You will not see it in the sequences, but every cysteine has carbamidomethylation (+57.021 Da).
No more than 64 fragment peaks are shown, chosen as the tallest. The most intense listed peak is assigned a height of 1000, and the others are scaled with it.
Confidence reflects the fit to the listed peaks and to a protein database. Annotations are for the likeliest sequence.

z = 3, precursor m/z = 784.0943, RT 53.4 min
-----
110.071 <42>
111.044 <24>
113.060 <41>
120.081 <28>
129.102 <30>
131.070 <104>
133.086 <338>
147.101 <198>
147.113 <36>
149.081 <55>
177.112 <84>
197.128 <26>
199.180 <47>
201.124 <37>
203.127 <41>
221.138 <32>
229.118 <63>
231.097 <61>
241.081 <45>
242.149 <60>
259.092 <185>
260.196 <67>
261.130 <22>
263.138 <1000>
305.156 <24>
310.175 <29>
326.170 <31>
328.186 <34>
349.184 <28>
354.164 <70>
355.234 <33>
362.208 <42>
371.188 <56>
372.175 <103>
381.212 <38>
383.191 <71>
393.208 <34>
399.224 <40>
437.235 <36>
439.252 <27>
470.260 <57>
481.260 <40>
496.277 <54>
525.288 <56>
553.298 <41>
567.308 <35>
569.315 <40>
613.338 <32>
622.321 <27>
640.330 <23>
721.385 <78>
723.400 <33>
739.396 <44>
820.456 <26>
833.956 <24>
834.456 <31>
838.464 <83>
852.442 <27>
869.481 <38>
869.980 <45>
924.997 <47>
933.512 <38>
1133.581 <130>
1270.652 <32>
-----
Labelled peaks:
147.113: y1 +K
260.196: y2 +I
1133.581: y10
1270.652: y11 +H
833.956: y15++
869.481: y16++ +A
933.512: y17++ +Q
259.092: b2 +EE
372.175: b3 +L
129.102: y1-H2O
393.208: y7-NH3++
924.997: y17-NH3++
241.081: b2-H2O
354.164: b3-H2O
231.097: a2
242.149: int(AAV)
355.234: int(LIQ)
110.071: imm(H)
120.081: imm(F)
834.456: y15++ isotope
869.980: y16++ isotope
Possible sequences:
1. EELIQAAVLLHPSFVNVDDIK: 0.90
Elemental formula: C107H172N26O33
Theoretical neutral mass: 2349.2580 Da
Precursor mass error: +1.3 ppm
Bonds covered: 9 of 20
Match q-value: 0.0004

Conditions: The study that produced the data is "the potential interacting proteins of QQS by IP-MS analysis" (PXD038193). Organism(s): Arabidopsis thaliana. The sample: material: anthers; time: flower stage 12-15; genotype: wild type; extract: anti-FLAG immunoprecipitation. The protease here was trypsin. Fragmentation by HCD; spectra measured on LTQ.